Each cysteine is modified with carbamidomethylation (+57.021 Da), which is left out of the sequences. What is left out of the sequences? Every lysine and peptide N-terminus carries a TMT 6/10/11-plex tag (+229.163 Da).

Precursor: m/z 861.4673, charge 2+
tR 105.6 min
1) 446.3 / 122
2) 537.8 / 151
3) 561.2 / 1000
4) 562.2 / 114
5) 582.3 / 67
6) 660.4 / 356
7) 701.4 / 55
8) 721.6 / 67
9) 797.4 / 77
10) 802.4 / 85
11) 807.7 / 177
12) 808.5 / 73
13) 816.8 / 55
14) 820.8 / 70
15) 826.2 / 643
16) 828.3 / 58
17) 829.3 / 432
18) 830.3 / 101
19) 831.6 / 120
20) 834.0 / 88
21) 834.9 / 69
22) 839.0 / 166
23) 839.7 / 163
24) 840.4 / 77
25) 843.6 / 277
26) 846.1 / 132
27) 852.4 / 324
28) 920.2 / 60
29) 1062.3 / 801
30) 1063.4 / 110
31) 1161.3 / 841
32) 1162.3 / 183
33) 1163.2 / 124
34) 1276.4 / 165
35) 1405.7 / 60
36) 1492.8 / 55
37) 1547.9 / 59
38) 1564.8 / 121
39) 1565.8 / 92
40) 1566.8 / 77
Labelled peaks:
701.4,y7
802.4,y8
1062.3,y10
1161.3,y11
1405.7,y13
561.2,b3
660.4,b4
920.2,b6
1547.9,b13
446.3,y4 or b2
1276.4,y12 or b10
852.4,parent-H2O^2
562.2,b3 iso1
1063.4,y10 iso1
1162.3,y11 iso1
Best match: SEDVPYTAALTAVR
Conf.: firm
Other possibilities: nothing close
Modifications: only the fixed ones
Formula: C73[13C]4H125N18[15N]O25
Calculated mass: 1720.9199 Da
Matched intensity: 55%
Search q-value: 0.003
Species: Homo sapiens
Residues the ladder does not order: E2-D3, P5-Y6, A8-V13

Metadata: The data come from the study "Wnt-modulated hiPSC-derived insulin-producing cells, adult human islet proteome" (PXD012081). Material from Homo sapiens was analysed. Sample conditions: run type: fraction series; material: hiPSC-derived pancreatic endocrine cells and adult pancreatic islets (mixed in TMT pool); extract: basic pH reversed-phase peptide fraction. Enzyme: trypsin. Instrument = Orbitrap Fusion; fragmentation = CID. Fragments were measured at unit resolution, so match them within 0.5 m/z.